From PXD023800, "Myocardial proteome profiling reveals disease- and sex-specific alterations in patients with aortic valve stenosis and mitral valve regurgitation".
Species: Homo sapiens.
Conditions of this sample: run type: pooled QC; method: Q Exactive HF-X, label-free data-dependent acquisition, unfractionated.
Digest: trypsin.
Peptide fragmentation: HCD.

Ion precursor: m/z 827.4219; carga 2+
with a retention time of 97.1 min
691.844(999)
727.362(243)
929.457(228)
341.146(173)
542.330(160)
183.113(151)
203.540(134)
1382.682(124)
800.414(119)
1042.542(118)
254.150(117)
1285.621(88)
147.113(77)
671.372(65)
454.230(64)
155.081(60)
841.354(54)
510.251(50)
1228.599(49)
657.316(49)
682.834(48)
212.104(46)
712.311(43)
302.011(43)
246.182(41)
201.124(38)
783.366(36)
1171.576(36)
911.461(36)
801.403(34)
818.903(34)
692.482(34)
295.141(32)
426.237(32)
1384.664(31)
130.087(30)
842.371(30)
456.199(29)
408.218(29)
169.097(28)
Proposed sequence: ISAPGGEIEEEPAGAVK
Confidence in the match: confident
Molecular formula: C71H116N18O27
Calculated monoisotopic mass: 1652.8257 Da
Cleavages seen: 12 of 16
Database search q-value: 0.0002
Taxon: Homo sapiens
Fragment annotation: 147.11 y(1)+; 246.18 y(2)+; 542.33 y(6)+; 671.37 y(7)+; 800.41 y(8)+; 929.46 y(9)+; 1042.54 y(10)+; 1171.58 y(11)+; 1228.60 y(12)+; 1285.62 y(13)+; 1382.68 y(14)+; 691.84 y(14)++; 727.36 y(15)++; 201.12 b(2)+; 426.24 b(5)+; 130.09 y(1)-NH3+; 682.83 y(14)-H2O++; 183.11 b(2)-H2O+; 254.15 b(3)-H2O+; 818.90 p-NH3++; 155.08 internal PG; 169.10 internal AP; 212.10 internal PGG; 341.15 internal PGGE; 454.23 internal PGGEI